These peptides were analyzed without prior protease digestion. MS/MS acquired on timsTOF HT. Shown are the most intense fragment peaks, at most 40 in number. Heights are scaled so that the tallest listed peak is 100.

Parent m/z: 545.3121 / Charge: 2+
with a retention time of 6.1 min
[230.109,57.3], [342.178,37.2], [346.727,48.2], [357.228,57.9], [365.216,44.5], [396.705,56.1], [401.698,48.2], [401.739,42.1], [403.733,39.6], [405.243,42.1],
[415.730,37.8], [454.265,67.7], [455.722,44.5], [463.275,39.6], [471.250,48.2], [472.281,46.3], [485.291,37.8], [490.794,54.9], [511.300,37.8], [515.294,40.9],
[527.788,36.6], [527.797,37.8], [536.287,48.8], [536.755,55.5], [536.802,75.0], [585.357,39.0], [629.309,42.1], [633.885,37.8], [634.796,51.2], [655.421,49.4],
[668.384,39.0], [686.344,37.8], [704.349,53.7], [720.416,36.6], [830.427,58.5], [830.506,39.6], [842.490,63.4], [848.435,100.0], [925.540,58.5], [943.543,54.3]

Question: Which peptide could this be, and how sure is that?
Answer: KIETKIETAG
Assignment confidence: 95%

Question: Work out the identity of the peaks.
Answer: 357.228 [b6²⁺] | 454.265 [b4-H2O] | 463.275 [b8-H2O²⁺] | 472.281 [b4] | 536.802 [parent-NH3²⁺] | 830.427 [y8-H2O] | 842.490 [b7] | 848.435 [y8] | 925.540 [b8-H2O] | 943.543 [b8]

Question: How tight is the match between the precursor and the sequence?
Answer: m/z (calc) = 545.3111; error = +1.7 ppm.

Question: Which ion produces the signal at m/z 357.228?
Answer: That peak, m/z 357.228, is b6²⁺: the first 6 residues (KIETKI), charge 2+.

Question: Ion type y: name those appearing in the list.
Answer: y8.

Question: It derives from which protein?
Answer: Sperm-associated antigen 1 (Spag1, Q80ZX8), residues 194 to 203.